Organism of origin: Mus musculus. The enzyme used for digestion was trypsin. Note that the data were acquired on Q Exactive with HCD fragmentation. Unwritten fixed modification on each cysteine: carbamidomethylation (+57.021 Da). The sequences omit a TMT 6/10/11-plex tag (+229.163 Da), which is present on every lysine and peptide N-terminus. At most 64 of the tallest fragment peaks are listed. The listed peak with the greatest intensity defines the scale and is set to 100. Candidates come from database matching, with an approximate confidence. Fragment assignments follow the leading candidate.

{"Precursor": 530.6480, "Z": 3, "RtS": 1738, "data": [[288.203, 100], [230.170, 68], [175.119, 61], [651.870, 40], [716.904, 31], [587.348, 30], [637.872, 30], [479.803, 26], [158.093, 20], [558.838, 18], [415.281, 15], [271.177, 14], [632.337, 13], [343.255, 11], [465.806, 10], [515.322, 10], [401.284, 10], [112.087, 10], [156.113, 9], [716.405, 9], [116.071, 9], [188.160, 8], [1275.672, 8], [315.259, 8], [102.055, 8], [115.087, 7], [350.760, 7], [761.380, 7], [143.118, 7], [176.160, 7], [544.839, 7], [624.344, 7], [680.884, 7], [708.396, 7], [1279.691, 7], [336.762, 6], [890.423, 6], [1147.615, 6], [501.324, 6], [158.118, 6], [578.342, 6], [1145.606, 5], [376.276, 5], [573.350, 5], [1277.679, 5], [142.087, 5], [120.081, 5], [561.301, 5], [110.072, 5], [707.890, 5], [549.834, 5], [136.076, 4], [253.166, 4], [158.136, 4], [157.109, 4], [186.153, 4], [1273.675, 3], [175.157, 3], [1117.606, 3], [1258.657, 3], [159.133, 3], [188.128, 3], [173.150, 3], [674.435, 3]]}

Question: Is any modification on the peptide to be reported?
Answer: The answer is no.

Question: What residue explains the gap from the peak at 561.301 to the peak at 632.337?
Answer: Gap of 71.036 observed, consistent with residue mass 71.037 for alanine (A).

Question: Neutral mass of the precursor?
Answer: That works out to 1588.922 Da: (m/z − 1.00728) × 3.

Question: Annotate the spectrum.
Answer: 175.119 [y1 +R]; 288.203 [y2 +L]; 561.301 [y5 +SGE]; 632.337 [y6 +A]; 761.380 [y7 +E]; 890.423 [y8 +E]; 624.344 [y9++ +K]; 343.255 [b1 +L]; 350.760 [b2++ +K]; 415.281 [b3++ +E]; 479.803 [b4++ +E]; 515.322 [b5++ +A]; 558.838 [b6++ +S]; 587.348 [b7++ +G]; 651.870 [b8++ +E]; 157.109 [y1-H2O]; 158.093 [y1-NH3]; 271.177 [y2-NH3]; 549.834 [b6-H2O++]; 578.342 [b7-H2O++]; 315.259 [a1]; 102.055 [imm(E)]; 112.087 [imm(R-NH3)]; 230.170 [tag ion]

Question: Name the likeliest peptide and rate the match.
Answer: LKEEASGELR, 99%

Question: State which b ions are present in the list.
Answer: b1, b2, b3, b4, b5, b6, b7 and b8.